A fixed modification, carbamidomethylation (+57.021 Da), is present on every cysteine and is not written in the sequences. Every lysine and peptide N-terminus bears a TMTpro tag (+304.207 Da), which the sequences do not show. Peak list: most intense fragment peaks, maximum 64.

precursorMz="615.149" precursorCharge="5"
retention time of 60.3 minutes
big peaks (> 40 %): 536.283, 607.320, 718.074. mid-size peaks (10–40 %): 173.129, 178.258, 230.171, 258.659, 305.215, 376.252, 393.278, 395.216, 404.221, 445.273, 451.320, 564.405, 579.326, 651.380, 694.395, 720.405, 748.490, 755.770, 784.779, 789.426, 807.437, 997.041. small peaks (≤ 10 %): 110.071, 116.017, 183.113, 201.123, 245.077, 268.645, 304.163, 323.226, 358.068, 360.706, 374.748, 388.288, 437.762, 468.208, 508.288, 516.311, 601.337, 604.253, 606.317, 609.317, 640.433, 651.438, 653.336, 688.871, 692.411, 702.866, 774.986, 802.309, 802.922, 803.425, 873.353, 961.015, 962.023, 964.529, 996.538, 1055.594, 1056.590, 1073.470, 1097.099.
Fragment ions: 451.320: y1+ +K, 564.405: y2+ +I, 651.438: y3+ +S, 748.490: y4+ +P, 374.748: y4++, 640.433: y6++ +KV, 774.986: y9++ +PGD, 651.380: y12+++ +SCR, 694.395: y13+++ +E, 718.074: y14+++ +A, 755.770: y15+++ +I, 784.779: y16+++ +S, 376.252: b1+ +A, 536.283: b2+ +C, 607.320: b3+ +A, 720.405: b4+ +L, 807.437: b5+ +S, 789.426: b5-H2O+, 508.288: a2+, 579.326: a3+, 692.411: a4+, 173.129: int(LS-CO), 183.113: int(LS-H2O), 201.123: int(LS), 305.215: cleaved tag
Hits:
1. ACALSIAESCRPGDKVPSIK (99%)
Mods: only the fixed ones
Calculated monoisotopic mass: 3070.7089 Da
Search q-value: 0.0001
Source protein: Succinate dehydrogenase [ubiquinone] flavoprotein subunit, mitochondrial (Sdha, Q8K2B3)
Location: 466-485
Stretches of unproven order: S9-R11, P12-D14, K15-V16

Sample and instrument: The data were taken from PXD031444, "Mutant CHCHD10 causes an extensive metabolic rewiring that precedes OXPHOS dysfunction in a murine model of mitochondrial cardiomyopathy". Source organism: Mus musculus. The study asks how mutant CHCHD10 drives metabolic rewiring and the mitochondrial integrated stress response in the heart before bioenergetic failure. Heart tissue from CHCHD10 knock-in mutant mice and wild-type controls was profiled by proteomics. Sample conditions: material: heart. Proteolytic enzyme: trypsin. For these measurements the instrument was Orbitrap Fusion Lumos and fragmentation was done by HCD.